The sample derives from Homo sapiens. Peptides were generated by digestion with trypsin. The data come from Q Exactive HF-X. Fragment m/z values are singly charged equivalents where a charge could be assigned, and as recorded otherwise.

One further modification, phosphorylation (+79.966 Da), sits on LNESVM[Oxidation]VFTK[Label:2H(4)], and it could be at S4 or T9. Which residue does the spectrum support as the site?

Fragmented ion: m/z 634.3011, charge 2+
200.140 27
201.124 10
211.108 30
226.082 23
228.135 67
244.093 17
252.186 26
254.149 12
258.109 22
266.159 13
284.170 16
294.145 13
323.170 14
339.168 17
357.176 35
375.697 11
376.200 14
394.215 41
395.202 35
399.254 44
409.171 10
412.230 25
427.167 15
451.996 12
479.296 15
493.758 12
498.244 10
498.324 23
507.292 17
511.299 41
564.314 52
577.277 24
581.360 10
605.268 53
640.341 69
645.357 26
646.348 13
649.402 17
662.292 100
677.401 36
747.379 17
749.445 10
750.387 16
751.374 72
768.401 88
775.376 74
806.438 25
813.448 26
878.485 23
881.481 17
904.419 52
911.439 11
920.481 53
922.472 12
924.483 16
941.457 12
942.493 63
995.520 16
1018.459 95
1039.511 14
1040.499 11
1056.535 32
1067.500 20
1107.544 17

Site = S4; peptide = LNES[Phospho]VM[Oxidation]VFTK[Label:2H(4)]. A fit to y2 at 252.186, y3 at 399.254 and y5 at 645.357 is obtained with S4 and not with T9.

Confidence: 99%
Labelled peaks: 200.140 is a2, 211.108 is b2-NH3, 228.135 is b2, 252.186 is y2, 339.168 is b3-H2O, 357.176 is b3, 399.254 is y3, 498.324 is y4, 581.360 is y5-CH4SO, 645.357 is y5, 813.448 is y7-H3PO4, 942.493 is y8-H3PO4, 1056.535 is y9-H3PO4